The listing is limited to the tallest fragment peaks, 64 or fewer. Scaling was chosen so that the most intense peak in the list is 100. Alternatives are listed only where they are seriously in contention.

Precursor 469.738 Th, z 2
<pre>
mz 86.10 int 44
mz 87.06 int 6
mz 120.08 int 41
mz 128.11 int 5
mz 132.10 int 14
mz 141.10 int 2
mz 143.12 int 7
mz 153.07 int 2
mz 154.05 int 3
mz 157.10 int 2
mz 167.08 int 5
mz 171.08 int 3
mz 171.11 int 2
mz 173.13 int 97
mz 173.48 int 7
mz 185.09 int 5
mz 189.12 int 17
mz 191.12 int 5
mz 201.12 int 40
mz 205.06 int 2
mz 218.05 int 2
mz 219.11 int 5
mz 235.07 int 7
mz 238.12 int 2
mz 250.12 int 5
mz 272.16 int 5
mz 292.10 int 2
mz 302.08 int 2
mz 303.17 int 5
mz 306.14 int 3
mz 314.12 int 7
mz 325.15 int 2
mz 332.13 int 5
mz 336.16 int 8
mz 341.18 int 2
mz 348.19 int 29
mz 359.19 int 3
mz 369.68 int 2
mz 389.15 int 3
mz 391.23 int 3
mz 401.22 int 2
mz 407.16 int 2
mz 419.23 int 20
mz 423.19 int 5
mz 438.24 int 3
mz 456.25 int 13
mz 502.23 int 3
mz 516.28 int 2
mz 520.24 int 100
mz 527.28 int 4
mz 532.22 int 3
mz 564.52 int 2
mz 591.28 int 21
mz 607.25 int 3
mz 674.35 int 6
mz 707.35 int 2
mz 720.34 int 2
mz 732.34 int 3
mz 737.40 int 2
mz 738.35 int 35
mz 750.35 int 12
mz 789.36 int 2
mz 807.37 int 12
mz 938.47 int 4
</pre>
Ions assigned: y5 (520.24); a2 (173.13); imm. L/I (86.10); imm. F (120.08); b2 (201.12); y7 (738.35); b3 (348.19); y6 (591.28); b4 (419.23); y2 (189.12); y1 (132.10); y5-CH4SO (456.25); b8 (807.37); b7 (750.35); y3 (336.16); internal PSM[Oxidation]-H2O (314.12); internal SM[Oxidation] (235.07); y7-CH4SO (674.35); internal PSM[Oxidation] (332.13); internal FA (219.11); y3-CH4SO (272.16); internal PS (185.09); internal FA-CO (191.12); y4 (423.19); internal PS-H2O (167.08); p (938.47); y6-CH4SO (527.28); internal PSM[Oxidation]G (389.15); a4 (391.23); y5-H2O (502.23); b7-H2O (732.34); y4-CH4SO (359.19); y2-H2O (171.11); y7-H2O (720.34); internal M[Oxidation]G (205.06); internal SM[Oxidation]G (292.10); internal PS-CO (157.10); b4-H2O (401.22); b5 (516.28); b8-H2O (789.36)
Interpretation: SLFAPSM[Oxidation]GL (almost certain, 99%)
Backbone bonds with an ion: 7 of 8
Protein match: mRNA decay activator protein ZFP36L1 (ZFP36L1, Q07352)
Protein positions: 260-268
Measured neutral mass: 937.461 Da

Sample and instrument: Species of origin: Homo sapiens. Sample conditions: run type: fraction series; strain: SK-N-MC expressing HLA-A*02:01; material: cells; health: Ewing sarcoma; treatment: untreated; extract: HLA class I peptides (bb7.2 immunoprecipitation); fraction: 1. Protease digestion: not performed. Spectrometer: Orbitrap Fusion.